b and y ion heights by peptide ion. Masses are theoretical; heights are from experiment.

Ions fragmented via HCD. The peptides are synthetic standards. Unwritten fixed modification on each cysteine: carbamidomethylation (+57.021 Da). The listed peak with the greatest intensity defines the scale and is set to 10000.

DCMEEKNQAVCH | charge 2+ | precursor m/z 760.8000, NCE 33
156.077  10000 "y1"; 316.107  8398 "y2"; 276.065  5801 "b2"; 728.314  1801 "y6"; 407.105  1600 "b3"; 856.409  1600 "y7"; 703.286  1500 "y11^2"; 415.176  1400 "y3"; 536.148  1400 "b4"; 486.213  1300 "y4";
985.452  1300 "y8"; 1114.495  1200 "y9"; 623.271  1100 "y10^2"; 1106.424  700 "b9"; 518.197  600 "b8^2"; 665.191  600 "b5"; 1035.387  600 "b8"; 1205.493  600 "b10"; 907.328  500 "b7"; 614.271  400 "y5";
557.751  300 "y9^2"; 1245.535  300 "y10"

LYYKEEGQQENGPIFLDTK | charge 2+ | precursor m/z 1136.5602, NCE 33
248.160  10000 "y2"; 623.340  7300 "y5"; 277.155  7002 "b2"; 363.187  4800 "y3"; 476.271  4099 "y4"; 890.498  3899 "y8"; 697.356  3201 "b5"; 833.477  3000 "y7"; 1446.722  2800 "y13"; 826.398  2500 "b6";
1004.541  2500 "y9"; 147.113  1899 "y1"; 1133.584  1700 "y10"; 1575.765  1600 "y14"; 998.487  1500 "y17^2"; 440.218  1400 "b3"; 916.955  1100 "y16^2"; 1261.642  1100 "y11"; 1704.807  1000 "y15"; 568.313  800 "b4";
1011.478  800 "b8"; 1382.622  700 "b11"; 1139.537  600 "b9"; 1439.644  600 "b12"; 1268.579  500 "b10"; 1389.701  500 "y12"; 1649.781  400 "b14"; 1796.849  400 "b15"; 883.420  300 "b7"

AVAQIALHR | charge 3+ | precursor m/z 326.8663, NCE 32
175.119  10000 "y1"; 496.299  7598 "y4"; 609.383  5200 "y5"; 312.178  2400 "y2"; 425.262  2100 "y3"; 171.113  1500 "b2"; 213.135  400 "y3^2"; 737.442  400 "y6"; 242.150  300 "b3"; 248.653  300 "y4^2";
808.479  200 "y7"

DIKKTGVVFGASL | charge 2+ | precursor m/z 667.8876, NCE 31
219.134  10000 "y2"; 841.514  3999 "b8"; 494.261  3223 "y5"; 1116.641  2778 "b11"; 553.832  2666 "y11^2"; 593.329  2666 "y6"; 610.374  2556 "y12^2"; 742.446  2556 "b7"; 229.118  2444 "b2"; 558.824  2444 "b11^2";
485.308  2333 "b4"; 602.340  2222 "b12^2"; 988.583  2000 "b9"; 132.102  1888 "y1"; 978.562  1555 "y10"; 523.306  1111 "b10^2"; 1045.604  1111 "b10"; 290.171  1000 "y3"; 347.193  1000 "y4"; 1106.657  1000 "y11";
586.356  889 "b5"; 357.213  778 "b3"; 494.795  555 "b9^2"; 643.377  444 "b6"; 1203.673  444 "b12"; 421.261  222 "b8^2"; 749.419  222 "y8"; 850.467  222 "y9"